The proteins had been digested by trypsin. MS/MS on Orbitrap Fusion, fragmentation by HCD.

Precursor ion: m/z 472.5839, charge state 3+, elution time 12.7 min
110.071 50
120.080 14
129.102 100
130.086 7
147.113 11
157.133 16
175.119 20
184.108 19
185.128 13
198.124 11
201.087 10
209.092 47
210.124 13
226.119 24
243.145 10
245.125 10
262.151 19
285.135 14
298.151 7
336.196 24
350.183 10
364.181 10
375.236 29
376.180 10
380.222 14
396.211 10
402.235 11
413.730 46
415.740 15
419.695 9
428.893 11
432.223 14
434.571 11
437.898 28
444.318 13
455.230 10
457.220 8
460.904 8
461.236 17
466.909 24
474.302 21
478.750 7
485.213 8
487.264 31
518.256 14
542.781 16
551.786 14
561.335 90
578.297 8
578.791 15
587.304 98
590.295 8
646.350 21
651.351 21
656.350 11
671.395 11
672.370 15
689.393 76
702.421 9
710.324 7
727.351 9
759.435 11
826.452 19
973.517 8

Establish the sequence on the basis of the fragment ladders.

The precursor is at m/z 472.5839, its charge is 3+, and its neutral mass is 1414.730 Da.

y series, read from the C-terminus, beginning at water plus a proton (19.018):
y1 175.119: +156.101 = R
y2 262.151: +87.032 = S
y3 375.236: +113.085 = L/I
y4 474.302: +99.066 = V
y5 561.335: +87.033 = S
y6 689.393: +128.058 = Q
y7 826.452: +137.059 = H
y8 973.517: +147.065 = F
End of the y ladder to MH+: 442.22 = an open gap

b ladder as read from the N-terminus, with a proton (1.007) as the base:
b2 243.145: +242.138 = a gap that could be E + L/I, or K + N
b? 590.295: +347.150 = an open gap
b? 727.351: +137.056 = H

Given the precursor mass, the b ion at 243.145 and the y ion at 973.517 break bonds that are 200.08 apart: a gap that could be A + E

These singly charged ions give only part of the sequence: [242.138][200.08]FHQSVLSR. Mass does not tell L from I, so L stands for either.

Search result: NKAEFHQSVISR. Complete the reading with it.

242.138 Da is NK, whose residues add up to 242.138.
200.08 Da is AE, whose residues add up to 200.080.
Its calculated mass is 1414.732 Da, and the precursor gives 1414.730.

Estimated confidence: 99%
Fragment assignments:
110.071  Imm-H
120.080  Imm-F
175.119  y_1+
201.087  internal-AE
226.119  b_2-NH3+
243.145  b_2+
245.125  y_2-NH3+
262.151  y_2+
285.135  internal-FH
336.196  y_6-H2O++
364.181  b_6++
375.236  y_3+
413.730  y_7++
419.695  b_7-NH3++
434.571  y_11+++
466.909  precursor-NH3+++
474.302  y_4+
478.750  y_8-NH3++
485.213  internal-AEFH
487.264  y_8++
542.781  y_9-H2O++
551.786  y_9++
561.335  y_5+
578.297  y_10-H2O++
578.791  y_10-NH3++
587.304  y_10++
590.295  b_5+
651.351  y_11++
672.370  y_6-NH3+
689.393  y_6+
710.324  b_6-NH3+
727.351  b_6+
826.452  y_7+
973.517  y_8+